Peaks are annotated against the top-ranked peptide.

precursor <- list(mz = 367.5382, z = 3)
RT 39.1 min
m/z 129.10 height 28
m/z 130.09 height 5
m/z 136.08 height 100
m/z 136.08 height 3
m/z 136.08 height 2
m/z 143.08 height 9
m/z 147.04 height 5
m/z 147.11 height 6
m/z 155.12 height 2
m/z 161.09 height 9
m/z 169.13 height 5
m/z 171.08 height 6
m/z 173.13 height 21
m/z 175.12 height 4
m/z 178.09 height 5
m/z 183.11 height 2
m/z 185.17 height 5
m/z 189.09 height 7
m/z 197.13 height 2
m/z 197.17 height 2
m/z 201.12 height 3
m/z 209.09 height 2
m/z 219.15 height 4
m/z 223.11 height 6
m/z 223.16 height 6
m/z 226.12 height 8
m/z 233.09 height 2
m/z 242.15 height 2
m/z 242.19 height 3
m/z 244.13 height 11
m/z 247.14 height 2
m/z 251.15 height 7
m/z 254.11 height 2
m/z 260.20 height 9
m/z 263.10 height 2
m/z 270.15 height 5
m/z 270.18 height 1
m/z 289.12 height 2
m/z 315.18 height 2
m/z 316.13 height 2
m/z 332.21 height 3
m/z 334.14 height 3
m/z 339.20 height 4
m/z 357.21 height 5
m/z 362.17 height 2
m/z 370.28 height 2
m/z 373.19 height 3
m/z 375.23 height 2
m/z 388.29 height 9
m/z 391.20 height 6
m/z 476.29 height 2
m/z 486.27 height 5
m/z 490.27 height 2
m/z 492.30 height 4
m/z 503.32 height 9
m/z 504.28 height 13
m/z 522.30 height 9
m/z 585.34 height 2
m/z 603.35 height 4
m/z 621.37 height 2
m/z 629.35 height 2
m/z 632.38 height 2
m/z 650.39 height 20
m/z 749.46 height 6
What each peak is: {"129.10": "y1-H2O", "130.09": "y1-NH3", "136.08": "Y immonium", "147.11": "y1", "161.09": "int. ST-CO", "171.08": "int. ST-H2O", "173.13": "int. TV-CO", "183.11": "int. TV-H2O", "189.09": "int. ST", "201.12": "int. TV", "219.15": "int. VF-CO", "223.11": "a2", "233.09": "b2-H2O", "242.19": "y2-H2O", "244.13": "int. DK", "247.14": "int. VF", "260.20": "y2", "263.10": "int. FD", "334.14": "b3-H2O", "357.21": "int. DKL", "362.17": "int. VFD", "370.28": "y3-H2O", "375.23": "y6²⁺", "388.29": "y3", "391.20": "int. FDK", "490.27": "int. VFDK", "503.32": "y4", "504.28": "int. FDKL", "632.38": "y5-H2O", "650.39": "y5", "749.46": "y6"}
Candidates, best first:
- YSTVFDKLK (near certain)
Modifications: none
Cleavages seen: 6 of 8
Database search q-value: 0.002
Source protein: Albumin (ALB, P02769)
Protein's organism: Bos taurus
Precursor neutral mass: 1099.593 Da
Residues whose order the peaks leave open: Y1-T3

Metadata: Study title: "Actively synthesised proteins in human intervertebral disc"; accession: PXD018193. The sample material stems from Homo sapiens. Conditions of this sample: material: nucleus pulposus; clinical group: adolescent idiopathic scoliosis (young, non-degenerated); treatment: ex vivo explant culture with heavy arginine and lysine in hypoxia (1% oxygen); time: 7 days; medium: arginine- and lysine-free alpha-MEM with 10% dialysed FBS, Arg6 and Lys4. Enzyme used for proteolysis: trypsin. Which instrument and fragmentation? Orbitrap Fusion Lumos and HCD.